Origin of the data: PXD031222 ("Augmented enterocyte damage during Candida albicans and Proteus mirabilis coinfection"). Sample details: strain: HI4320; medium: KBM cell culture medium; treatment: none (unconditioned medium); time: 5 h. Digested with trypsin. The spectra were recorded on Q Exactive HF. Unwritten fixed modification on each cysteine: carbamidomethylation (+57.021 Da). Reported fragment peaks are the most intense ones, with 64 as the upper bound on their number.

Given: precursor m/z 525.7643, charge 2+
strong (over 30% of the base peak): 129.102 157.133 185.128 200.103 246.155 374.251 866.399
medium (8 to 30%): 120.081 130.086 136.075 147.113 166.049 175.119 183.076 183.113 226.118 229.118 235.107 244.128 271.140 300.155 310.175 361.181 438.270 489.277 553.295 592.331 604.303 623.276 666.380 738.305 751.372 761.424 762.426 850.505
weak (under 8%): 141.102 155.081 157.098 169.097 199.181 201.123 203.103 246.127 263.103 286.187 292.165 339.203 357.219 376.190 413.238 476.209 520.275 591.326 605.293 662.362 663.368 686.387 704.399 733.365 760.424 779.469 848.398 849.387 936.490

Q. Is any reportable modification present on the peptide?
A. The answer is no.

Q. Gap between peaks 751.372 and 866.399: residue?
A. Gap 115.027: aspartate (D), residue mass 115.027.

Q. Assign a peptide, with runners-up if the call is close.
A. {"ALDFDDARK": 0.99}

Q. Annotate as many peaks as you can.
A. F immonium 120.081 | y1-H2O+ 129.102 | y1-NH3+ 130.086 | y1+ 147.113 | a2+ 157.133 | b2+ 185.128 | LD-CO internal 201.123 | LD internal 229.118 | DF-CO internal 235.107 | DF internal 263.103 | y2-NH3+ 286.187 | b3+ 300.155 | y3+ 374.251 | y6++ 376.190 | y4+ 489.277 | y5+ 604.303 | y6-H2O+ 733.365 | y6+ 751.372 | y7+ 866.399

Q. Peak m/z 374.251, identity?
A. For m/z 374.251, the assignment is y3+: the last 3 residues (ARK), charge 1+.

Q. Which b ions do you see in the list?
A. b2 and b3.

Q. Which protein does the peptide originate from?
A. Arsenate reductase (PMI1569, B4EY83, Proteus mirabilis), residues 51 to 59.